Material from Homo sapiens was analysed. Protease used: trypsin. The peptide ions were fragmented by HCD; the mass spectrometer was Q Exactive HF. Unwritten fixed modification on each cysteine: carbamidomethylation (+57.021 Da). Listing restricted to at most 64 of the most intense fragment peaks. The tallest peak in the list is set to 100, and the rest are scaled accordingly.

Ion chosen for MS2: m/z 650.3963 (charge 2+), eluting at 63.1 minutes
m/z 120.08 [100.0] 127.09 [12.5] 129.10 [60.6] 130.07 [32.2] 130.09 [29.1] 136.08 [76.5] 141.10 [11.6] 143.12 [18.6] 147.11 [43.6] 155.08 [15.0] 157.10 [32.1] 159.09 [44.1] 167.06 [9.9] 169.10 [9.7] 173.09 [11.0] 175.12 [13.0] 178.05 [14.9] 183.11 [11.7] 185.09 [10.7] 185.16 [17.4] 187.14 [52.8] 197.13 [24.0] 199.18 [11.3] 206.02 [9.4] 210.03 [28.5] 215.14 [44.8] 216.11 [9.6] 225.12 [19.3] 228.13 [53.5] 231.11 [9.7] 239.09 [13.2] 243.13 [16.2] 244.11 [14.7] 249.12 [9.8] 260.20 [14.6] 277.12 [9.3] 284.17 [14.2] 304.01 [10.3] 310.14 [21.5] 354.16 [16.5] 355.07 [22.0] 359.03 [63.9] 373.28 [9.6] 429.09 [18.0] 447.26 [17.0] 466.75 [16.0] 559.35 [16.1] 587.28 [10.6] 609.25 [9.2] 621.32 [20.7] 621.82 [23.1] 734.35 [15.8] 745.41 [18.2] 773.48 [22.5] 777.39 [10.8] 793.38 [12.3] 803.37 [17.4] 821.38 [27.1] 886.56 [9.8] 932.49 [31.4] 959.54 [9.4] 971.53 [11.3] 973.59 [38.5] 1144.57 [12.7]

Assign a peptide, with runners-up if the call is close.
GVAVSLTLGEIIK (prob. 99%)

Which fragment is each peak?
a2 = 129.10; y1-NH3 = 130.09; y1 = 147.11; b2 = 157.10; b3 = 228.13; y2 = 260.20; y3 = 373.28; y5 = 559.35; y7 = 773.48; y8 = 886.56; y9 = 973.59